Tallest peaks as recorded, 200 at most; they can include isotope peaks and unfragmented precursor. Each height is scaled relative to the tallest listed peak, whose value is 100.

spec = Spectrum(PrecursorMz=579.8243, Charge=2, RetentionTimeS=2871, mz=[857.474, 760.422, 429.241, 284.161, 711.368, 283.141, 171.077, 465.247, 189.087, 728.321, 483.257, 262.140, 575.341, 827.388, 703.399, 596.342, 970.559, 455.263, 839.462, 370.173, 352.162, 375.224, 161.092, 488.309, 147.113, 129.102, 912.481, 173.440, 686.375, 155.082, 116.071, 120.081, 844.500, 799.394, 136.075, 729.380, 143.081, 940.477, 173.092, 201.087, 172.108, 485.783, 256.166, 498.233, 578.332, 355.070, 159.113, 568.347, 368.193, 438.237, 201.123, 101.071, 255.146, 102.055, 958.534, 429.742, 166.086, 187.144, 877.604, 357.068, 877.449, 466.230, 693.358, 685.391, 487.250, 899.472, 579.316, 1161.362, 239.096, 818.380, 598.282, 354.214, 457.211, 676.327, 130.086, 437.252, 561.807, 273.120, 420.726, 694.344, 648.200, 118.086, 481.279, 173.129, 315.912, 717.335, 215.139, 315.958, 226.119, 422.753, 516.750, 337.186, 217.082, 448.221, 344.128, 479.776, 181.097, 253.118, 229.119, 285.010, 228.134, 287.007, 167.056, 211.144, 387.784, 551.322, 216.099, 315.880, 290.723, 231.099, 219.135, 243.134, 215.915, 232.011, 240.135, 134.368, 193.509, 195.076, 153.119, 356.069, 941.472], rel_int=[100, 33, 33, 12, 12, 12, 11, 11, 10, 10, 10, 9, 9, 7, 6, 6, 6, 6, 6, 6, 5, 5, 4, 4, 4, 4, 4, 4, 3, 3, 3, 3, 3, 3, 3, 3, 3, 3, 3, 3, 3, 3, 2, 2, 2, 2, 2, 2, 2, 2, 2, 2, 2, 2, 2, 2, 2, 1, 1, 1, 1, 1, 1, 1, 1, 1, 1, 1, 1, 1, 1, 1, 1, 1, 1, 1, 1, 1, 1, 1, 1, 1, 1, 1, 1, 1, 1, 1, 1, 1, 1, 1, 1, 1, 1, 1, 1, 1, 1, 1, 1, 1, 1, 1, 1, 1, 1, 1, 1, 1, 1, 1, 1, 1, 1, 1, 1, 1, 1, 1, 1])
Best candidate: STLPGQSLIDK, firm
Modifications: none
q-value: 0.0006
Species: Homo sapiens
Observed mass: 1157.634 Da
Order taken from the database: S1-T2
Peak identities: 147.113: y1, 262.140: y2, 375.224: y3, 488.309: y4, 575.341: y5, 703.399: y6, 760.422: y7, 857.474: y8, 429.241: y8(2+), 970.559: y9, 485.783: y9(2+), 189.087: b2, 129.102: y1-H2O, 130.086: y1-NH3, 685.391: y6-H2O, 686.375: y6-NH3, 839.462: y8-H2O, 420.726: y8-NH3(2+), 171.077: b2-H2O, 284.161: b3-H2O, 438.237: b5-H2O, 161.092: a2, 155.082: internal PG, 173.129: internal SL-CO, 187.144: internal TL-CO, 201.123: internal SL, 211.144: internal LP, 215.139: internal TL, 216.099: internal QS, 229.119: internal ID, 273.120: internal GQS, 283.141: internal PGQ, 370.173: internal PGQS, 483.257: internal PGQSL, 596.342: internal PGQSLI, 101.071: immonium Q, 429.742: y8(2+) M+1

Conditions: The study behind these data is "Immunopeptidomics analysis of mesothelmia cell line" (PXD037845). The sample was prepared from Homo sapiens. No protease step here; the peptides were measured undigested. The instrument used was Orbitrap Fusion.